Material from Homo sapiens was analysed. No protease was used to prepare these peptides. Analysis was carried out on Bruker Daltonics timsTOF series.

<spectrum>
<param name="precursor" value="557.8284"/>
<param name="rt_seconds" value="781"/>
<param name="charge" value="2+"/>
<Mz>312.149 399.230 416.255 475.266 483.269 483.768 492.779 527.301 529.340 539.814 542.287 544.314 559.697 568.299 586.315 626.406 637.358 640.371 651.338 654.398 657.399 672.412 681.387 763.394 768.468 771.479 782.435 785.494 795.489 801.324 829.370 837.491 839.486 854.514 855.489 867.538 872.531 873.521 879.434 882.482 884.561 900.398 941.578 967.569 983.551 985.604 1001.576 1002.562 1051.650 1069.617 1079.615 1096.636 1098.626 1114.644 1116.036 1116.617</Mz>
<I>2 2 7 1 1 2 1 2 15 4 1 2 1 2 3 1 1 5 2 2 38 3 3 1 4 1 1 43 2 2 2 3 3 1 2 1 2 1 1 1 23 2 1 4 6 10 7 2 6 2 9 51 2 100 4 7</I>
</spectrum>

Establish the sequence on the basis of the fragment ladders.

Given a precursor m/z of 557.8284 and a charge of 2+, the neutral mass equals 1113.642 Da.

y ladder (C-terminus first), start = water + proton (19.018):
y? 416.255: +397.237 = a gap, not read here
y? 529.340: +113.085 = L/I
y? 657.399: +128.059 = Q
y? 785.494: +128.095 = K
y? 884.561: +99.067 = V
y? 985.604: +101.043 = T
Step from the final y ion to the whole peptide (MH+): 129.05 = E

b series from the N-terminal end, starting value H+ (1.007):
b? 586.315: +585.308 = a gap, not read here
b? 855.489: +269.174 = a gap, perhaps L/I + R
b? 983.551: +128.062 = Q
Spacing between the final b ion and MH+ minus water: 113.09 = L/I

The complement of y 416.255 lies 156.09 from b 855.489: R

The spectrum is assigned to ETVKQIRQI, calculated mass 1113.651 Da. The ladders do not distinguish L from I.

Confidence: very strong, 99%
Peaks accounted for: b3-H2O (312.149); y3-NH3 (399.230); y3 (416.255); b8-H2O++ (483.269); b8-NH3++ (483.768); y4 (529.340); b5-H2O (568.299); b5 (586.315); y5-NH3 (640.371); y5 (657.399); b6-H2O (681.387); y6-NH3 (768.468); y6 (785.494); b7-H2O (837.491); b7 (855.489); y7-NH3 (867.538); y7 (884.561); b8 (983.551); y8 (985.604); precursor (1114.644)